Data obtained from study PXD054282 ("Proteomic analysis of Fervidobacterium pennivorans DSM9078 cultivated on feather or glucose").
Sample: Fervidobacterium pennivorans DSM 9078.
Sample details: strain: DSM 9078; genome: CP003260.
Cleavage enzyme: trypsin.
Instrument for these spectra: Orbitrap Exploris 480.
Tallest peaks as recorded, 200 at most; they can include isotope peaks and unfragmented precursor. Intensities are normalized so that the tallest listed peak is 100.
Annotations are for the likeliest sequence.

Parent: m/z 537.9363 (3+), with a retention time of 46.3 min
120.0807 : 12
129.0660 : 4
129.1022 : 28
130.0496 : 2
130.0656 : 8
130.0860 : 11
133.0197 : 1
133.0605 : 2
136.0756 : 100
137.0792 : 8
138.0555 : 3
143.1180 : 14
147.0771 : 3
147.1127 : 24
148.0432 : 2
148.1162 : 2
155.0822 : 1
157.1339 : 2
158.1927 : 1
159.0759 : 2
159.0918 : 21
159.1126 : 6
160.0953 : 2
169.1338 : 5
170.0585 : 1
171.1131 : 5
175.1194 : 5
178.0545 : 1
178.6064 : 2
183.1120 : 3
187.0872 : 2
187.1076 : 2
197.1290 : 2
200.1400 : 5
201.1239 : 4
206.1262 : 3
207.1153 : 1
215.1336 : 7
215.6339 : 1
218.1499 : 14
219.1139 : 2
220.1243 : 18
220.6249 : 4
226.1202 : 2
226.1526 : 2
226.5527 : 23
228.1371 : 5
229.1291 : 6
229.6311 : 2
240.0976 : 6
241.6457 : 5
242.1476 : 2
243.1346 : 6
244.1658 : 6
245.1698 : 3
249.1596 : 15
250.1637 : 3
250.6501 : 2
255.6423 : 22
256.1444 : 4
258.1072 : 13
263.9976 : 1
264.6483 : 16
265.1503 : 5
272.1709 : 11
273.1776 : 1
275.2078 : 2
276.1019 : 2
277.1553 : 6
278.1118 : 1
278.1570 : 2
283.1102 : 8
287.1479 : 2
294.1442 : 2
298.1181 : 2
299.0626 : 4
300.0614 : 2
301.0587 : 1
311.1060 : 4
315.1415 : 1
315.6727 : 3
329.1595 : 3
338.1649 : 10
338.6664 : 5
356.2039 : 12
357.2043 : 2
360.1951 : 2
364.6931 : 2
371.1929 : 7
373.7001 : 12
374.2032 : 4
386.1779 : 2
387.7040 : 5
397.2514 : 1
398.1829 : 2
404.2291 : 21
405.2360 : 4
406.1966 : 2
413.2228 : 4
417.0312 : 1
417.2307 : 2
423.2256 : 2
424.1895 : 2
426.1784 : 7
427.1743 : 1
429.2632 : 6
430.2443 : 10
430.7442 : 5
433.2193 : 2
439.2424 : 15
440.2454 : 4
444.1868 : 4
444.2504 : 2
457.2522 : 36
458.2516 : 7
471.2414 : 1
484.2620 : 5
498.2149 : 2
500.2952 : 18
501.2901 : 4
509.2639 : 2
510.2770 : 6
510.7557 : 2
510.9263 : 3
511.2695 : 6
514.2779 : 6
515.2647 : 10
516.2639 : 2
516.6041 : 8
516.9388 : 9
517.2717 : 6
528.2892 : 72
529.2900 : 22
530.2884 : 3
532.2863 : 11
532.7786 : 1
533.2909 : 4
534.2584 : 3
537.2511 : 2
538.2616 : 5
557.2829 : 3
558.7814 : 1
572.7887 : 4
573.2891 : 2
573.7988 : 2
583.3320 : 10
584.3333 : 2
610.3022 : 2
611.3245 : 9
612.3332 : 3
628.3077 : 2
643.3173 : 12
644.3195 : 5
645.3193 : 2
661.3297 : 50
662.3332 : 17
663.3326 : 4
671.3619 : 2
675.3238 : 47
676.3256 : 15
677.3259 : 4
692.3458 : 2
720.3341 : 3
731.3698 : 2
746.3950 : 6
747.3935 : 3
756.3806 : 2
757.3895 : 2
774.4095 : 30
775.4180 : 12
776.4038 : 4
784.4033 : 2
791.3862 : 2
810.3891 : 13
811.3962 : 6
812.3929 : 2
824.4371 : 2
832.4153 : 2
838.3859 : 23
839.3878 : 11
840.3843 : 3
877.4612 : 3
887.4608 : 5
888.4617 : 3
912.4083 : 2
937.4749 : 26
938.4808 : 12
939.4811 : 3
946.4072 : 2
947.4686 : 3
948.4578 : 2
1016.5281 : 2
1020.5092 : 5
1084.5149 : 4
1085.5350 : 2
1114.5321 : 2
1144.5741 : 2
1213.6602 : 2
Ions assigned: y1+ +K at 147.1127, y2+ +A at 218.1499, y3+ +W at 404.2291, y4+ +Q at 532.2863, y5+ +E at 661.3297, y6+ +I at 774.4095, y7+ +Y at 937.4749, y8+ +M[Oxidation] at 1084.5149, b3+ +RAQ at 356.2039, b3++ at 178.6064, b4+ +T at 457.2522, b4++ at 229.1291, b5+ +A at 528.2892, b5++ at 264.6483, b6+ +M[Oxidation] at 675.3238, b6++ at 338.1649, b7+ +Y at 838.3859, y1-H2O+ at 129.1022, y1-NH3+ at 130.0860, y2-H2O+ at 200.1400, y2-NH3+ at 201.1239, y4-H2O+ at 514.2779, y4-NH3+ at 515.2647, y5-H2O+ at 643.3173, y6-NH3+ at 757.3895, y8-CH4SO+ at 1020.5092, b4-H2O+ at 439.2424, b4-H2O++ at 220.1243, b5-H2O+ at 510.2770, b5-H2O++ at 255.6423, b6-CH4SO+ at 611.3245, b6-H2O++ at 329.1595, b10-CH4SO+ at 1144.5741, a5+ at 500.2952, a7+ at 810.3891, prec-CH4SO+++ at 516.6041, EQ-H2O internal at 240.0976, IE internal at 243.1346, YI-CO internal at 249.1596, EQ internal at 258.1072, YI internal at 277.1553, M[Oxidation]Y-CO internal at 283.1102, M[Oxidation]Y internal at 311.1060, IEQ internal at 371.1929, YIE internal at 406.1966, M[Oxidation]YI internal at 424.1895, EQW-H2O internal at 426.1784, EQW internal at 444.1868, YIEQ internal at 534.2584, imm. Y at 136.0756, imm. W at 159.0918, imm. Y 13C at 137.0792, y1+ 13C at 148.1162, imm. W 13C at 160.0953, b4-H2O++ 13C at 220.6249, b4++ 13C at 229.6311, YI-CO internal 13C at 250.1637, b5-H2O++ 13C at 256.1444, b5++ 13C at 265.1503, YI internal 13C at 278.1570, b6++ 13C at 338.6664, b3+ 13C at 357.2043, y3+ 13C at 405.2360, b4-H2O+ 13C at 440.2454, b4+ 13C at 458.2516, y4-NH3+ 13C at 516.2639, prec-CH4SO+++ 13C at 516.9388, prec-CH4SO+++ 13C2 at 517.2717, b5+ 13C at 529.2900, b5+ 13C2 at 530.2884, y4+ 13C at 533.2909, b6-CH4SO+ 13C at 612.3332, y5-H2O+ 13C at 644.3195, y5-H2O+ 13C2 at 645.3193, y5+ 13C at 662.3332, y5+ 13C2 at 663.3326, b6+ 13C at 676.3256, b6+ 13C2 at 677.3259, y6+ 13C at 775.4180, a7+ 13C at 811.3962, a7+ 13C2 at 812.3929, b7+ 13C at 839.3878, b7+ 13C2 at 840.3843, y7+ 13C at 938.4808, y7+ 13C2 at 939.4811
Call: RAQTAM[Oxidation]YIEQWAK
Confidence in the match: firm, 99%
Modifications: oxidation on M6
Mass error: -0.3 ppm
Matched intensity: 73%
Bonds covered: 10 of 12
Source protein: ABC-type dipeptide transport system, periplasmic component (Ferpe_1462, H9UDD8)
Residues: 452-464
Taxon: Fervidobacterium pennivorans
Peptide ends: one end was not made by the enzyme